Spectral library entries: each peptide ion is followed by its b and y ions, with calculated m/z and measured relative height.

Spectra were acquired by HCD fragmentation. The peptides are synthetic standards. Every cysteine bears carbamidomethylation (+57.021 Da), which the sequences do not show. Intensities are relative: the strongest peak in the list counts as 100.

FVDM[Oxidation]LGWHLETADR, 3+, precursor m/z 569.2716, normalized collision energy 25
175.119	4	y_1
247.144	12	b_2
362.171	2	b_3
421.212	4	y_7++
462.231	2	y_4
514.251	1	y_8++
542.762	11	y_9++
591.273	5	y_5
599.304	8	y_10++
672.822	11	y_11++
673.316	4	b_11++
704.357	7	y_6
730.335	100	y_12++
779.870	17	y_13++
841.416	8	y_7
1084.517	3	y_9
1197.601	1	y_10

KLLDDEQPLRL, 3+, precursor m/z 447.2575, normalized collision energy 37
132.102	1	y_1
242.186	5	b_2
249.674	12	y_4++
288.203	19	y_2
355.270	11	b_3
401.287	21	y_3
470.297	10	b_4
498.340	100	y_4
585.324	18	b_5
626.398	4	y_5
714.367	6	b_6

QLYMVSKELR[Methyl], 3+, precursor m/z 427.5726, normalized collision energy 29
189.135	13	y_1
216.134	11	y_3++
242.150	3	b_2
280.182	12	y_4++
302.219	36	y_2
323.698	39	y_5++
373.232	45	y_6++
405.213	3	b_3
431.261	59	y_3
438.752	59	y_7++
490.250	10	b_8++
520.284	55	y_8++
559.356	27	y_4
576.826	6	y_9++
646.388	100	y_5
745.457	45	y_6
876.497	9	y_7

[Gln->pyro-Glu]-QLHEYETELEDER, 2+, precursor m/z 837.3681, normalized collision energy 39
175.119	33	y_1
225.123	2	b_2
304.162	97	y_2
362.182	100	b_3
419.188	10	y_3
491.225	38	b_4
548.231	3	y_4
654.288	5	b_5
661.315	8	y_5
783.331	3	b_6
790.358	3	y_6
891.405	9	y_7
1020.448	7	y_8
1183.511	12	y_9
1312.554	6	y_10

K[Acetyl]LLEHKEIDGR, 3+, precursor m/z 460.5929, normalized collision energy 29
175.119	14	y_1
232.140	37	y_2
284.197	18	b_2
347.167	14	y_3
359.198	11	y_6++
396.242	7	b_6++
397.281	8	b_3
427.728	56	y_7++
460.251	60	y_4
460.764	35	b_7++
492.249	17	y_8++
517.306	2	b_8++
548.791	100	y_9++
589.294	41	y_5
605.333	56	y_10++
663.382	2	b_5
717.389	25	y_6
854.448	7	y_7
983.490	2	y_8

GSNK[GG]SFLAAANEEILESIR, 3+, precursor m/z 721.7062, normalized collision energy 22
175.119	10	y_1
288.203	9	y_2
375.235	34	y_3
460.235	21	b_8++
495.754	22	b_9++
501.242	11	b_4
504.278	59	y_4
531.272	26	b_10++
551.791	15	y_9++
587.309	12	y_10++
588.294	19	b_11++
617.362	100	y_5
622.828	10	y_11++
652.815	30	b_12++
658.346	7	y_12++
717.336	32	b_13++
730.446	54	y_6
735.342	10	b_6
773.878	18	b_14++
830.420	18	b_15++
848.426	22	b_7
859.488	60	y_7
894.942	6	b_16++
919.463	27	b_8
988.531	30	y_8
990.500	30	b_9
1061.537	18	b_10
1102.574	38	y_9
1173.611	16	y_10

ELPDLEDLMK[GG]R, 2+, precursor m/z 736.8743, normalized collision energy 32
175.119	13	y_1
243.134	6	b_2
417.257	10	y_2
455.214	11	b_4
548.297	16	y_3
615.811	100	y_9++
661.381	20	y_4
697.340	7	b_6
776.408	44	y_5
905.451	51	y_6
1018.535	33	y_7
1133.562	25	y_8
1230.615	52	y_9

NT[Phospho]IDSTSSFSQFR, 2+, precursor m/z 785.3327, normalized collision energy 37
175.119	32	y_1
296.064	11	b_2
322.187	12	y_2
450.246	5	y_3
537.278	17	y_4
684.346	20	y_5
771.378	27	y_6
858.410	52	y_7
959.458	32	y_8
1046.490	66	y_9
1161.517	100	y_10
1274.601	15	y_11

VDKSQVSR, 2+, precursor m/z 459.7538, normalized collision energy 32
175.119	8	y_1
215.103	6	b_2
262.151	6	y_2
343.198	1	b_3
352.706	28	y_6++
361.219	11	y_3
410.220	30	y_7++
430.230	3	b_4
489.278	21	y_4
558.288	8	b_5
576.310	100	y_5
704.405	29	y_6
819.432	26	y_7

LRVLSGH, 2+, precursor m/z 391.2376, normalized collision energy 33
156.077	100	y_1
213.098	12	y_2
270.192	9	b_2
300.130	7	y_3
334.696	2	y_6++
369.261	4	b_3
413.214	4	y_4
482.345	4	b_4
512.283	5	y_5
569.377	6	b_5
626.398	35	b_6

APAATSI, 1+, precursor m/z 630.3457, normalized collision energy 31
169.097	39	b_2
219.134	16	y_2
240.134	100	b_3
311.171	72	b_4
320.182	7	y_3
391.219	5	y_4
412.219	38	b_5
499.251	13	b_6
559.309	21	y_6

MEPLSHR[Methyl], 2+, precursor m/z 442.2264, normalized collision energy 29
189.135	15	y_1
261.090	18	b_2
312.185	90	y_5++
326.194	3	y_2
413.226	38	y_3
526.310	22	y_4
623.362	100	y_5
752.405	5	y_6

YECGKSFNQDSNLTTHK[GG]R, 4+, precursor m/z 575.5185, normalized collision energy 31
175.119	9	y_1
277.662	7	y_3++
293.113	33	b_2
328.185	5	y_4++
378.709	13	y_5++
417.257	12	y_2
435.251	6	y_6++
453.144	4	b_3
492.273	5	y_7++
535.789	22	y_8++
554.316	13	y_3
593.302	25	y_9++
597.303	7	y_14+++
616.310	19	y_15+++
655.363	34	y_4
657.331	10	y_10++
669.654	100	y_16+++
712.668	27	y_17+++
714.353	20	y_11++
756.411	48	y_5
787.887	9	y_12++
831.403	17	y_13++
869.495	8	y_6
895.451	6	y_14++
983.538	6	y_7